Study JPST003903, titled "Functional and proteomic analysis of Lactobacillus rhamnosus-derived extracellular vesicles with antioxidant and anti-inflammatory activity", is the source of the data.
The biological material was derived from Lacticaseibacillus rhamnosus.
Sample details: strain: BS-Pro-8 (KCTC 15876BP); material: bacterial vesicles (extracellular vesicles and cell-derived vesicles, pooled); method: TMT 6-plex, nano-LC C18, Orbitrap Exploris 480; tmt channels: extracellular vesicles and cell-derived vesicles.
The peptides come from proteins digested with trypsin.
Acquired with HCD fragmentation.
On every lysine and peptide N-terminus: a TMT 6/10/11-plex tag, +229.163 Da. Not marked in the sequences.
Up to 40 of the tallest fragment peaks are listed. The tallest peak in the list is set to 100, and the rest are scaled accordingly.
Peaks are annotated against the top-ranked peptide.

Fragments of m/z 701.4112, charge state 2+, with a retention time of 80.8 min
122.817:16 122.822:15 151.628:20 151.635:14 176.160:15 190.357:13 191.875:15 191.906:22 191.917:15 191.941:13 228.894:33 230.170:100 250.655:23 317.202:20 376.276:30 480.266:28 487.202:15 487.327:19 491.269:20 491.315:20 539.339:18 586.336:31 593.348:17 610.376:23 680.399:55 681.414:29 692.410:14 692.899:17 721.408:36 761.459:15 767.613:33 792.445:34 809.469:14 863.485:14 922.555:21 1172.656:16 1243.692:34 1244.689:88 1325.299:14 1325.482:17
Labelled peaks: {"376.276": "y(1)", "539.339": "y(2)", "610.376": "y(3)", "681.414": "y(4)", "809.469": "y(5)", "922.555": "y(6)", "317.202": "b(1)", "480.266": "b(2)", "593.348": "b(3)", "721.408": "b(4)", "792.445": "b(5)", "863.485": "b(6)", "692.410": "parent-H2O++", "692.899": "parent-NH3++", "230.170": "whole tag"}
Top candidate: SYLQAAYK, secure, 99%
Modifications: only the fixed ones; Elemental formula: C60[13C]8H106N12[15N]2O17; Calculated mass: 1400.8069 Da; Backbone bonds with an ion: 7 of 7; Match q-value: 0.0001; From protein: ABC transporter substrate-binding protein/permease (BWR10_13795, A0A0E3CPV2); Residues: 259-266; Taxon: Lacticaseibacillus rhamnosus